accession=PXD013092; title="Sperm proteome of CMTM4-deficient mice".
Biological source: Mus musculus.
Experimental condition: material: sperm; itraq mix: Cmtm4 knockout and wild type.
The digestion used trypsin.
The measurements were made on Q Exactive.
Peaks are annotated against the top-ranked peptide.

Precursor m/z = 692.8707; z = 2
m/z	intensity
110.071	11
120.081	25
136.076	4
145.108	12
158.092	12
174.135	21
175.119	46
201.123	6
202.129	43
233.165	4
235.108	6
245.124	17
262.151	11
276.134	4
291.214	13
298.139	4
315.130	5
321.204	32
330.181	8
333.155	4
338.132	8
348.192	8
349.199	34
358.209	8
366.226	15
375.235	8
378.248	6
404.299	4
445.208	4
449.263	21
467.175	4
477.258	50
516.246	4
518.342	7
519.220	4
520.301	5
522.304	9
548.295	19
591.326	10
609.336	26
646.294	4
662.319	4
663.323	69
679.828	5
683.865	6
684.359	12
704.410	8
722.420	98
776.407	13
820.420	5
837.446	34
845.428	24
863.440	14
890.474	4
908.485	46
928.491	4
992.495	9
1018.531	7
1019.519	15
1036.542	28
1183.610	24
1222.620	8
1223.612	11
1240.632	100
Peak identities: F immonium = 120.081 | tag ion = 145.108 | y1-NH3 = 158.092 | a1 = 174.135 | y1 = 175.119 | internal IS = 201.123 | b1 = 202.129 | internal SF = 235.108 | y2-NH3 = 245.124 | y2 = 262.151 | internal FQ = 276.134 | internal QAD = 315.130 | a2 = 321.204 | internal ISF-H2O = 330.181 | internal ISF = 348.192 | b2 = 349.199 | y3-NH3 = 358.209 | y3 = 375.235 | a3 = 449.263 | b3 = 477.258 | a4 = 520.301 | y4 = 522.304 | b4 = 548.295 | y5-H2O = 591.326 | y5 = 609.336 | b5-NH3 = 646.294 | b5 = 663.323 | p-H2O++ = 683.865 | p-NH3++ = 684.359 | y6-H2O = 704.410 | y6 = 722.420 | b6 = 776.407 | y7-NH3 = 820.420 | y7 = 837.446 | b7-H2O = 845.428 | b7 = 863.440 | y8-H2O = 890.474 | y8 = 908.485 | b8-H2O = 992.495 | y9-H2O = 1018.531 | y9-NH3 = 1019.519 | y9 = 1036.542 | y10 = 1183.610
Ranked matches:
* [+144.1021]-GFQADISFISR, probability 0.99
Mods: an iTRAQ 4-plex tag on the N-terminus | Chemical formula: C60[13C]3H97N16[15N]O18 | Calculated monoisotopic mass: 1383.7268 Da | Matched intensity: 79% | From protein: Ovochymase-2 (Ovch2, Q7M761) | Organism: Mus musculus | Order not fixed by the main ion series: none